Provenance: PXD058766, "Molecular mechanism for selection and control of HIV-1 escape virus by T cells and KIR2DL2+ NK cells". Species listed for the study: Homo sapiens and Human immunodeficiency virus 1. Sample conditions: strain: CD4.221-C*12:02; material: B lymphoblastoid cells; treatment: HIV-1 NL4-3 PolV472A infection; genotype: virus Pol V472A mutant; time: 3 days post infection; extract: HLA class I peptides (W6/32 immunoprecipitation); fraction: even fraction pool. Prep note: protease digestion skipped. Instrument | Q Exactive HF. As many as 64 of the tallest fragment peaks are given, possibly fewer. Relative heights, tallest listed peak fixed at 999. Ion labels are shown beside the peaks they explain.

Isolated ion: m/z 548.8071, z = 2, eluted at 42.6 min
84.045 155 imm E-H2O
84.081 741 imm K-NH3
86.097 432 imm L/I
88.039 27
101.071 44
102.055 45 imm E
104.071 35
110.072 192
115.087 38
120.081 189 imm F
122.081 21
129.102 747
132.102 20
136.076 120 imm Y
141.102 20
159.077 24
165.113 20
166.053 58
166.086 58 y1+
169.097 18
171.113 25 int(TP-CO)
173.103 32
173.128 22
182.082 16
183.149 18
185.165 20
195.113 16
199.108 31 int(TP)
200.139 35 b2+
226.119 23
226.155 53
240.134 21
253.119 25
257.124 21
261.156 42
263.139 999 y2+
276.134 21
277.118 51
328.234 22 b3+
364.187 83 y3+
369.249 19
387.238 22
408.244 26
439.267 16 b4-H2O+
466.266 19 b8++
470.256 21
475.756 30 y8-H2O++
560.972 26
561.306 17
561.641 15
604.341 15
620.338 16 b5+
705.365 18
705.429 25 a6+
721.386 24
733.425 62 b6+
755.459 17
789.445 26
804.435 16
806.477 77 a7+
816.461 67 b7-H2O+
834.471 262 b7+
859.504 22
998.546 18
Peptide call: KAKEYITPF
Certainty: 0.99
PTMs: none
Chemical formula: C53H81N11O14
Calculated monoisotopic mass: 1095.5964 Da
Intensity explained: 64%
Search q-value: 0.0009
Protein's organism: Homo sapiens
Order not shown by the fragments: K1-A2, E4-Y5